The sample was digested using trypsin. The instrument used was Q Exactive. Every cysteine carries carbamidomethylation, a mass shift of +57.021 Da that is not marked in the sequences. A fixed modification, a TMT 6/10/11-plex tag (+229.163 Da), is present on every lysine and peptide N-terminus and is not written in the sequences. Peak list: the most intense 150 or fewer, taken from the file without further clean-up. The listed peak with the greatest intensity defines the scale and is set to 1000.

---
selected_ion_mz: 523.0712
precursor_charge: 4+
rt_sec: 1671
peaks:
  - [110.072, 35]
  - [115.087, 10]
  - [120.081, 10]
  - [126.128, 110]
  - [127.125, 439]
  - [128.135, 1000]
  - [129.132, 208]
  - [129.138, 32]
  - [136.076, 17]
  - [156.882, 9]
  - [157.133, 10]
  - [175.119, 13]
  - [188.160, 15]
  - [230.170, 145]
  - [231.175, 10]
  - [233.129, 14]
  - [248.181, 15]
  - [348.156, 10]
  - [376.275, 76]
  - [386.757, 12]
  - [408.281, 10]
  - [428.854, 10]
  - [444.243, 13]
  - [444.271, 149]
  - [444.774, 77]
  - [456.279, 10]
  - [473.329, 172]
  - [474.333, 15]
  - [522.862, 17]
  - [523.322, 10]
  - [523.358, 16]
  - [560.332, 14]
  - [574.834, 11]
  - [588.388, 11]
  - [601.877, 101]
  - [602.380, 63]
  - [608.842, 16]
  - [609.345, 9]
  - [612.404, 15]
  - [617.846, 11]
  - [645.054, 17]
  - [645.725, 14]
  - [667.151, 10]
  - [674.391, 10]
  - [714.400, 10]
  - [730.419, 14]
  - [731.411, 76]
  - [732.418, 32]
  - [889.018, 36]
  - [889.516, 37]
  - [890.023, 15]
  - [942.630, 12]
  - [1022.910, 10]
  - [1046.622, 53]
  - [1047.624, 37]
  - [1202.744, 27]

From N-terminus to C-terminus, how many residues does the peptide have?
12 amino acid residues.

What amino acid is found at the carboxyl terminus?
Lysine, i.e. K.

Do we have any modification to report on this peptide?
None to report.

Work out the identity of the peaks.
mz,ion
376.275,y1 +K
473.329,y2 +P
942.630,y6
1202.744,y8 +PY
601.877,y8 2+
386.757,b3 2+ +KGQ
444.271,b4 2+ +D
617.846,b7 2+ +PYS
674.391,b8 2+ +I
612.404,y3-NH3
608.842,b7-H2O 2+
348.156,internal PYS
136.076,imm Y
230.170,whole tag
126.128,reporter
127.125,reporter
128.135,reporter
129.132,reporter
129.138,reporter
231.175,whole tag 13C
444.774,b4 2+ 13C
474.333,y2 13C
602.380,y8 2+ 13C
609.345,b7-H2O 2+ 13C

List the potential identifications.
KGQDPYSILRPK (0.99)

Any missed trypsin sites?
1 found, after K1.

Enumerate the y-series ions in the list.
y1, y2, y6 and y8.

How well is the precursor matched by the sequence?
Calculated m/z 523.0739 implies an error of -5.1 ppm.